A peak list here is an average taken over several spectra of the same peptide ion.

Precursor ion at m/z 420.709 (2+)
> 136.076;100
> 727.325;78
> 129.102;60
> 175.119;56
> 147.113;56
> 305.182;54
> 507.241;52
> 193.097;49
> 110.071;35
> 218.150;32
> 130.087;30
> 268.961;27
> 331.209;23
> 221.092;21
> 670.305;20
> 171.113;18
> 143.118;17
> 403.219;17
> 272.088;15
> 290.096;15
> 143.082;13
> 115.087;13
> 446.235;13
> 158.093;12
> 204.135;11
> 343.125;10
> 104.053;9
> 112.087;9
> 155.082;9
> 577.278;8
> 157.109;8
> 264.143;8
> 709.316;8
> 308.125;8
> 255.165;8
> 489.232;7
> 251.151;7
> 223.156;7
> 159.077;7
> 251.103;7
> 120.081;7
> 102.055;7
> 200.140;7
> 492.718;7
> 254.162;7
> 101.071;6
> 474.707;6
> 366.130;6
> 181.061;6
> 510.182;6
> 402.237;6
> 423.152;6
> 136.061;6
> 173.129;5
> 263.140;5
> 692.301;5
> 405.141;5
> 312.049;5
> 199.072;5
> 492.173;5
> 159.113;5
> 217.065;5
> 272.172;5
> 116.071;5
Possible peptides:
* IGYSDSAK	confident, 99%
Formula: C36H57N9O14
Calculated monoisotopic mass: 839.4025 Da
Intensity explained: 61%
Taxon: Escherichia coli
Order taken from the database: S4-D5
Annotation:
| m/z | ion |
|---|---|
| 129.102 | y1-H2O+ |
| 130.087 | y1-NH3+ |
| 136.076 | imm. Y |
| 143.118 | a2+ |
| 147.113 | y1+ |
| 159.077 | internal SA |
| 171.113 | b2+ |
| 193.097 | internal GY-CO |
| 200.140 | y2-H2O+ |
| 218.150 | y2+ |
| 221.092 | internal GY |
| 251.103 | internal YS |
| 272.088 | internal SDS-H2O |
| 290.096 | internal SDS |
| 305.182 | y3+ |
| 308.125 | internal GYS |
| 366.130 | internal YSD |
| 423.152 | internal GYSD |
| 489.232 | y5-H2O+ |
| 507.241 | y5+ |
| 670.305 | y6+ |
| 709.316 | y7-H2O+ |
| 727.325 | y7+ |

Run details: Organism: Escherichia coli. Which fragmentation method? HCD.